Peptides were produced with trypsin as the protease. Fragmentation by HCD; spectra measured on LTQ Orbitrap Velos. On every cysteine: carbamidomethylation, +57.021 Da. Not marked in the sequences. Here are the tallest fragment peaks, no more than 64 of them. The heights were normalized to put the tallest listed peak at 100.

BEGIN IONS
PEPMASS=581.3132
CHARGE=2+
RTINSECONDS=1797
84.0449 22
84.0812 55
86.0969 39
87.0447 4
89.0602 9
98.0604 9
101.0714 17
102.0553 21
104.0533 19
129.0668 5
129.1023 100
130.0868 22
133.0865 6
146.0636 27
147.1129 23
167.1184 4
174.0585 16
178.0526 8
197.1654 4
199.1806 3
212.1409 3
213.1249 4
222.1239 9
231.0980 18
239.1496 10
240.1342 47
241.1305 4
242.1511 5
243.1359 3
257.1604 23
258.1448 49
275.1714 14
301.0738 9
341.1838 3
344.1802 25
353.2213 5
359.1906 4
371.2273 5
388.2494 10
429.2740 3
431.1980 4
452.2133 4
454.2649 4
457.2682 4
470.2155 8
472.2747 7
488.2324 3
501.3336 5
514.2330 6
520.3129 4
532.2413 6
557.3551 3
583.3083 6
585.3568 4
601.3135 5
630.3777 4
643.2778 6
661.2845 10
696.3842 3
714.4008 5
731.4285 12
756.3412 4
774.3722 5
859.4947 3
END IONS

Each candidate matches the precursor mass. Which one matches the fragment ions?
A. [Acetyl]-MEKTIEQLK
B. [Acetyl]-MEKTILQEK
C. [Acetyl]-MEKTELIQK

Result: C, [Acetyl]-MEKTELIQK. The number of matched b and y ions is 8 for A, 6 for B and 11 for C.

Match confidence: secure, 99%
Peak labels: 84.0449 Imm-E-H2O | 84.0812 Imm-K-NH3 | 86.0969 Imm-L/I | 101.0714 Imm-Q | 102.0553 Imm-E | 104.0533 Imm-M | 129.1023 y(1)-H2O | 130.0868 y(1)-NH3 | 146.0636 a(1) | 147.1129 y(1) | 174.0585 b(1) | 257.1604 y(2)-H2O | 258.1448 y(2)-NH3 | 275.1714 y(2) | 341.1838 int(EKT-H2O) | 344.1802 int(TEL) | 359.1906 int(EKT) | 371.2273 y(3)-NH3 | 388.2494 y(3) | 431.1980 b(3) | 457.2682 int(TELI) | 472.2747 int(KTEL) | 488.2324 int(EKTE) | 501.3336 y(4) | 514.2330 b(4)-H2O | 532.2413 b(4) | 630.3777 y(5) | 643.2778 b(5)-H2O | 661.2845 b(5) | 714.4008 y(6)-NH3 | 731.4285 y(6) | 774.3722 b(6)